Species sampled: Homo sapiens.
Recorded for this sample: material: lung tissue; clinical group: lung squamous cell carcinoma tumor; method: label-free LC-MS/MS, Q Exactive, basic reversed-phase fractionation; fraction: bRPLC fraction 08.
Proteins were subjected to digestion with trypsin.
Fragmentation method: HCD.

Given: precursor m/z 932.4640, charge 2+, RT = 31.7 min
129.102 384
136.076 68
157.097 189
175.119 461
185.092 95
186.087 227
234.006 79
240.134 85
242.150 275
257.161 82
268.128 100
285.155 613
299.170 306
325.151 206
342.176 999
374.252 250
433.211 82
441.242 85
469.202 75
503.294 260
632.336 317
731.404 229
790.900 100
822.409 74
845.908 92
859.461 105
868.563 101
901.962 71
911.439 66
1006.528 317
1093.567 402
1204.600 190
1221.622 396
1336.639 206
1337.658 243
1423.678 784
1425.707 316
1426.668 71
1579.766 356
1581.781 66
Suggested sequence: (carb)-LQGVSDQSFQVEEAKR, confident, 99%
Modified residues: carbamylation on the N-terminus
Elemental formula: C78H126N24O29
Error: +0.6 ppm
Share of listed intensity explained: 77%
Protein match: Laminin subunit gamma-2 (LAMC2, Q13753)
Taxon: Homo sapiens
Precursor neutral mass: 1862.913 Da
Fragment ions: 342.176 b3; 1423.678 y12; 285.155 b2; 175.119 y1; 1093.567 y9; 1221.622 y10; 129.102 a1; 1579.766 y14; 1006.528 y8; 632.336 y5; 503.294 y4; 374.252 y3; 731.404 y6; 186.087 internal QG; 1336.639 y11; 325.151 b3-NH3; 1204.600 y10-NH3; 157.097 b1; 859.461 y7; 268.128 b2-NH3; 845.908 y15-NH3^2; 441.242 b4; 257.161 a2